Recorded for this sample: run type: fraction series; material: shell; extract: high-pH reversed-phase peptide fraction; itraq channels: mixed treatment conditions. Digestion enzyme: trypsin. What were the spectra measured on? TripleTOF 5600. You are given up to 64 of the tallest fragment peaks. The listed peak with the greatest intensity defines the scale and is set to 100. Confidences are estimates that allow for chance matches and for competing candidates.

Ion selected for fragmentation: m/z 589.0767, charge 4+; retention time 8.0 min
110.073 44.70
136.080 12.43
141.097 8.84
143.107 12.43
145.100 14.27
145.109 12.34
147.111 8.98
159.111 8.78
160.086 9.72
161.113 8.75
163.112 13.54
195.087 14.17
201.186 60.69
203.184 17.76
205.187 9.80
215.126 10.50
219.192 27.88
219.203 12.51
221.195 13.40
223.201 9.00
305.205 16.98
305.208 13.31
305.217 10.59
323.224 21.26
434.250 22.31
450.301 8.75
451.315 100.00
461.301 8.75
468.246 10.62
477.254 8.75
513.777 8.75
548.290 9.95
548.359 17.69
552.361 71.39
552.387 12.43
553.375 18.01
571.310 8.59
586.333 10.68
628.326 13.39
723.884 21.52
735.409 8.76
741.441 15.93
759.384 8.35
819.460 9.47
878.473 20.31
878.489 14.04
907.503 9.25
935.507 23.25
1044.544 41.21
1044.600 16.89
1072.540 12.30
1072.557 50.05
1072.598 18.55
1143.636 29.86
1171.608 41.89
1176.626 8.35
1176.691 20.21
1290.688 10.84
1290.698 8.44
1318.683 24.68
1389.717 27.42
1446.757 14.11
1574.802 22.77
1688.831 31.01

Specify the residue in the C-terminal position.
K = lysine.

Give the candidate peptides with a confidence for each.
(+304.21)-EHGIHGHVFAGAGNITK(+304.21), secure

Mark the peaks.
m/z 451.32: y1
m/z 552.36: y2
m/z 434.25: b1
m/z 571.31: b2
m/z 628.33: b3
m/z 878.47: b5
m/z 935.51: b6
m/z 468.25: b6^2
m/z 1072.56: b7
m/z 1171.61: b8
m/z 1318.68: b9
m/z 1389.72: b10
m/z 1446.76: b11
m/z 723.88: b11^2
m/z 759.38: b12^2
m/z 1574.80: b13
m/z 1688.83: b14
m/z 907.50: a6
m/z 1290.69: a9
m/z 195.09: HG internal
m/z 110.07: immonium H
m/z 305.21: whole tag

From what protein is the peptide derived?
Bacterial surface antigen (D15) domain-containing protein (Ahy_B10g102509, A0A444X284), residues 455 to 471.

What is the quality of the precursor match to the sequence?
A theoretical m/z of 589.0801 puts the error at -5.7 ppm.